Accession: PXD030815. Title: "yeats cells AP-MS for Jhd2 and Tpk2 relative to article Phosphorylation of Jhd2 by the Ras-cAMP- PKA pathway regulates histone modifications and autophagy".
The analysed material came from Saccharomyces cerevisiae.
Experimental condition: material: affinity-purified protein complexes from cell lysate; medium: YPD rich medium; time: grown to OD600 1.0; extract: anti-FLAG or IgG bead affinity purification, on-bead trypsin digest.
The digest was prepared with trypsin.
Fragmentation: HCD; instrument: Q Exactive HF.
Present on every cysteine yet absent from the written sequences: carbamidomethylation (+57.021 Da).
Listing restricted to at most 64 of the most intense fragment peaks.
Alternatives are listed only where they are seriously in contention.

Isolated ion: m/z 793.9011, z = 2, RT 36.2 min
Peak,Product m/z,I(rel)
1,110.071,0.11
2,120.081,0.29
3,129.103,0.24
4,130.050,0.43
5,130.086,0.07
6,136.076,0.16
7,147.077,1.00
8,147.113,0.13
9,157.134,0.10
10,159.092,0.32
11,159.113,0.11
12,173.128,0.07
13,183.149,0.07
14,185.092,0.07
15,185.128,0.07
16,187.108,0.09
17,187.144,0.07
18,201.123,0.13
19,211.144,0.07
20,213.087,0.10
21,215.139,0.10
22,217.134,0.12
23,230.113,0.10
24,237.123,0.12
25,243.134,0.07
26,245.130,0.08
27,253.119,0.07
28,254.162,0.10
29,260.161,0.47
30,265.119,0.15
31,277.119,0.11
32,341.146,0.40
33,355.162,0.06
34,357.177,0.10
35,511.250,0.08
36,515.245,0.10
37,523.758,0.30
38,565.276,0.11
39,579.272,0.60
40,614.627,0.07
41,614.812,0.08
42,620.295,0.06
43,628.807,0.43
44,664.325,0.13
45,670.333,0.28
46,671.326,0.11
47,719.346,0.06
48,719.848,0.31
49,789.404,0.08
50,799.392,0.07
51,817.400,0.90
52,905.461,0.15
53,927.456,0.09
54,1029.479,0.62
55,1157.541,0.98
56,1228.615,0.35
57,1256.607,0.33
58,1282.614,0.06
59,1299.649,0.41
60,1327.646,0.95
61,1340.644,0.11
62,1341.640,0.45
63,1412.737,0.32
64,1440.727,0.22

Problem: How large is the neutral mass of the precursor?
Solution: The value is 1585.788 Da, the product of (m/z − 1.00728) and 2.

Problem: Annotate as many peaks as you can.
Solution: 120.081: F immonium | 130.050: y(1)-NH3 | 147.077: y(1) | 157.134: int. AI-CO | 159.092: W immonium | 185.092: int. PD-CO | 185.128: int. AI | 213.087: int. PD | 217.134: int. FP-CO | 243.134: y(2)-NH3 | 245.130: int. FP | 254.162: b(2) | 260.161: y(2) | 277.119: int. EF | 341.146: int. PDQ | 511.250: int. PDQVA | 515.245: b(8)^2 | 579.272: b(9)^2 | 620.295: b(10)-NH3^2 | 628.807: b(10)^2 | 664.325: b(11)^2 | 670.333: b(5) | 789.404: a(6) | 799.392: b(6)-H2O | 817.400: b(6) | 1029.479: b(8) | 1157.541: b(9) | 1228.615: a(10) | 1256.607: b(10) | 1299.649: a(11) | 1327.646: b(11) | 1412.737: a(12) | 1440.727: b(12)

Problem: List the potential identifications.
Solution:
1) RPWTEFPDQVAIQ 0.99

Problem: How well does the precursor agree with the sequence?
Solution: Since the calculated m/z is 793.9017, the error works out to -0.8 ppm.

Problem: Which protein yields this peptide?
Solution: Glycogen phosphorylase (GPH1, P06738), residues 375 to 387.